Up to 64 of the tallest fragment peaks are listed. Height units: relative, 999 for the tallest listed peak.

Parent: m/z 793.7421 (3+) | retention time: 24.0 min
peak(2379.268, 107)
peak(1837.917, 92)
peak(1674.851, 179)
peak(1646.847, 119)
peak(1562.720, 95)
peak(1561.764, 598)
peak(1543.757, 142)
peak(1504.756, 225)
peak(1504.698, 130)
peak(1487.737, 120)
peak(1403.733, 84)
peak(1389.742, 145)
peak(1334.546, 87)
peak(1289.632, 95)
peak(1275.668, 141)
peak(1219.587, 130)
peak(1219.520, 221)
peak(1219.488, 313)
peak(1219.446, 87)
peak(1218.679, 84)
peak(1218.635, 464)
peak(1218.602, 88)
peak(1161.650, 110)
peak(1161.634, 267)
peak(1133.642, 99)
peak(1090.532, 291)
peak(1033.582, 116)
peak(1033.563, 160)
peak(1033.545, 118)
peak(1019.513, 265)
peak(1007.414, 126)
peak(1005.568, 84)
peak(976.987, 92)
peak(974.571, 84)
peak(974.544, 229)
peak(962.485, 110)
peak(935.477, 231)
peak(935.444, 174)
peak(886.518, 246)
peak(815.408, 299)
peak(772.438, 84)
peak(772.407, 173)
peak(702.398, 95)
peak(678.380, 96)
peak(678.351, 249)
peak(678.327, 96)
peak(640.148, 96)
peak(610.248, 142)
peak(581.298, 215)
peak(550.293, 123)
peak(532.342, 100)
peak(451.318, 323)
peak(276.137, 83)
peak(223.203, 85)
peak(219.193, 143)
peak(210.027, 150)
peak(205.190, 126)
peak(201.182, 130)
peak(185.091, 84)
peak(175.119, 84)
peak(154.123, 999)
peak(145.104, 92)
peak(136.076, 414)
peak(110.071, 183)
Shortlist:
  [iTRAQ8plex]-GGMQHFGAAPSVYGGAGGQGIR (confidence 0.90)
PTMs: an iTRAQ 8-plex tag on the N-terminus; Chemical formula: C96[13C]7H159N32[15N]O30S; Intensity explained: 28%; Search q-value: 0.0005; Taxon: Felis catus; Precursor neutral mass: 2378.204 Da; Order not fixed by the main ion series: G1-M3, P10-V12, G14-I21
Peak annotations: y1 at 175.12, y9 at 772.41, y10 at 935.48, y13 at 1218.64, b3 at 550.29, b4 at 678.35, b5 at 815.41, b6 at 962.49, b7 at 1019.51, b8 at 1090.53, b9²⁺ at 581.30, int. FGA at 276.14, H immonium at 110.07, Y immonium at 136.08

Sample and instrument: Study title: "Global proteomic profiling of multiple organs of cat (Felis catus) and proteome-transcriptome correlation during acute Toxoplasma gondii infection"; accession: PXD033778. The sample derives from Felis catus. Conditions of this sample: time: 7 days post-infection. The protease used was trypsin. Tandem mass spectra were obtained on TripleTOF 5600.